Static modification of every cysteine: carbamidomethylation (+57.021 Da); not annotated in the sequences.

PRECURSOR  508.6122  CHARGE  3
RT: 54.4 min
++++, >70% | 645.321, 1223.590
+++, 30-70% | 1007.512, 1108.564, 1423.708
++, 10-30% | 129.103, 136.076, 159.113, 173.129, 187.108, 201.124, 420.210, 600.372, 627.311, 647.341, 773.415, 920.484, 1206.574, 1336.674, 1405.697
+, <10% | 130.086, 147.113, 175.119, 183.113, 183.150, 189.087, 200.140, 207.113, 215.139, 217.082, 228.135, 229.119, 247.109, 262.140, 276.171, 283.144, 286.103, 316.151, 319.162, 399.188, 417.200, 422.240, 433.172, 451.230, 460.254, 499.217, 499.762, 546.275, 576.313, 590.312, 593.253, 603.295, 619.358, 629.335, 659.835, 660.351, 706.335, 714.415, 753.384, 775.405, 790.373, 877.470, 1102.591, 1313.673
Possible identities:
1. PLGPGPGAYNPDLKK, 90%
Modified residues: none
Calculated monoisotopic mass: 1522.8144 Da
Precursor error: +0.3 ppm
Intensity explained: 12%
Cleavages seen: 7 of 14
Source protein: Uncharacterized protein (g.15500, A0A1B6F098)
Position in protein: 85-99
Precursor neutral mass: 1522.815 Da
Identified fragments:
- 129.103: y1-H2O
- 130.086: y1-NH3
- 136.076: immonium Y
- 147.113: y1
- 183.150: a2
- 422.240: b5
- 576.313: b7
- 600.372: y5
- 629.335: b8-H2O
- 714.415: y6
- 877.470: y7
- 1102.591: y10
- 1313.673: y13

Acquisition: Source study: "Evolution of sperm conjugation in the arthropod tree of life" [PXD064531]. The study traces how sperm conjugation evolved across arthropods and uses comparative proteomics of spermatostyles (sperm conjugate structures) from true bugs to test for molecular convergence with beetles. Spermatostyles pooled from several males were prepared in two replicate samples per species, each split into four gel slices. Recorded for this sample: organism: Cuerna striata; material: spermatostyles (pooled from several males); extract: SDS-PAGE gel slice, in-gel tryptic digest; fraction: gel slice 3. Enzymatic digestion was performed using trypsin. Instrument used: Orbitrap Fusion Lumos.